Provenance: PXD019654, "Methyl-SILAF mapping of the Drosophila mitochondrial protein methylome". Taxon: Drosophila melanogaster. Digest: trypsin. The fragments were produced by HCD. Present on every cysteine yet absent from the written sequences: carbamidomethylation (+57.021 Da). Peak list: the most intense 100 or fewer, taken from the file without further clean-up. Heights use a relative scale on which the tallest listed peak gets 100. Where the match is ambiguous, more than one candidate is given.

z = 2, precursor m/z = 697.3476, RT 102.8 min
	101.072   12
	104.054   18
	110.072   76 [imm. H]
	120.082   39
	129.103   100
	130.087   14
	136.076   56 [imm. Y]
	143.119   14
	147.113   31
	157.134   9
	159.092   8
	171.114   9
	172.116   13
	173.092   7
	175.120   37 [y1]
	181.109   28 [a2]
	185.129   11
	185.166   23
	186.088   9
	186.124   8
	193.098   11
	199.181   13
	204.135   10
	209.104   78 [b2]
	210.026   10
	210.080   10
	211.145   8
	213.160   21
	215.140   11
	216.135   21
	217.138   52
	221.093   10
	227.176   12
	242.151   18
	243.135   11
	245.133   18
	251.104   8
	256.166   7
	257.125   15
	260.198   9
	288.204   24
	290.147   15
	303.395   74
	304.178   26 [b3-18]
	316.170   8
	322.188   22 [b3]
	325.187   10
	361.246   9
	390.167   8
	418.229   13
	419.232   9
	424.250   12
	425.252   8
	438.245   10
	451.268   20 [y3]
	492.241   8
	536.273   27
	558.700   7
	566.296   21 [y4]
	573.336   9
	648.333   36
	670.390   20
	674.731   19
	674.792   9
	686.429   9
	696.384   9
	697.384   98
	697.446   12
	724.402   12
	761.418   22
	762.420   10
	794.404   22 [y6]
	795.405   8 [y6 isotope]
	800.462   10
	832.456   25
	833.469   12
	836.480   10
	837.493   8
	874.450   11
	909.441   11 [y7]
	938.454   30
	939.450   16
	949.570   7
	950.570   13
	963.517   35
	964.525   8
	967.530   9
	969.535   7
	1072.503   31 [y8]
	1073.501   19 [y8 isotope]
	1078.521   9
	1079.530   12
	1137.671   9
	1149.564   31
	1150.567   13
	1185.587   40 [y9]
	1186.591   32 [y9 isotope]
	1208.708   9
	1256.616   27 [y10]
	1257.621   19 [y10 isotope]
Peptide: HAIYDLDDIYR
Assignment confidence: 99%
Alternatives: none
PTMs: none
Chemical formula: C63H92N16O20
Calculated mass: 1392.6674 Da
Organism: Drosophila melanogaster
Precursor neutral mass: 1392.681 Da
Order taken from the database: L6-D7, I9-Y10